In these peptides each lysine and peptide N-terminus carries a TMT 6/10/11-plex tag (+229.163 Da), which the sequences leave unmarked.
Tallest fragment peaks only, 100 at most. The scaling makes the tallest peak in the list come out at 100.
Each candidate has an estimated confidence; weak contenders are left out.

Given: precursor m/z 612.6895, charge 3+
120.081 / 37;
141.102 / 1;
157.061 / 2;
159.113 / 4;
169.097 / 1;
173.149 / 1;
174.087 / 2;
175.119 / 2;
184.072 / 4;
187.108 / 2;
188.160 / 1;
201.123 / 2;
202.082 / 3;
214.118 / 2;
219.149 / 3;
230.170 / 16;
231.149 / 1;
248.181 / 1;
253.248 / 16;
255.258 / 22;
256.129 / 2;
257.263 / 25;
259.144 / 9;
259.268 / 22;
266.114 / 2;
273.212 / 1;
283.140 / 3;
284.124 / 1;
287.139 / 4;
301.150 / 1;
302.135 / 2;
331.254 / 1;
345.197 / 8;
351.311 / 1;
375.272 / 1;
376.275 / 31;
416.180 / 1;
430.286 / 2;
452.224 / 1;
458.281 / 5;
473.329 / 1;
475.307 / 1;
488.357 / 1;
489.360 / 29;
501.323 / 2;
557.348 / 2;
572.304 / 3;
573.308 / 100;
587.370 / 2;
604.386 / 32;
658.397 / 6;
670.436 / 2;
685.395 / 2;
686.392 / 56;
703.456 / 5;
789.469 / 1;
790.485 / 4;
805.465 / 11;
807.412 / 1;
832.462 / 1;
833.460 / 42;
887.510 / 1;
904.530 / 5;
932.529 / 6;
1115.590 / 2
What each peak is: 376.275 y1, 489.360 y2, 604.386 y3, 703.456 y4, 790.485 y5, 904.530 y6, 345.197 b1, 458.281 b2, 573.308 b3, 686.392 b4, 833.460 b5, 932.529 b6, 887.510 y6-NH3, 1115.590 b8-H2O, 430.286 a2, 658.397 a4, 805.465 a5, 159.113 SV-CO internal, 169.097 SV-H2O internal, 174.087 NS-CO internal, 184.072 NS-H2O internal, 187.108 SV internal, 202.082 NS internal, 214.118 VN internal, 283.140 VNS-H2O internal, 284.124 SVD-H2O internal, 301.150 VNS internal, 302.135 SVD internal, 416.180 NSVD internal, 120.081 immonium F, 230.170 intact tag
Proposed peptide: DLDLFVNSVDLK
Match confidence: 50%
Next best: DLDIFVNSVDIK, probability 50%
Leucine and isoleucine cannot be told apart here.
Precursor neutral mass: 1835.047 Da

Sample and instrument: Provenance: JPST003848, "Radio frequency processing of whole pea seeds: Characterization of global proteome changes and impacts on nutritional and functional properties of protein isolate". The sample material stems from Lathyrus oleraceus subsp. oleraceus. Experimental condition: material: seed protein isolate. Cleavage enzyme: trypsin. Data acquired on Q Exactive.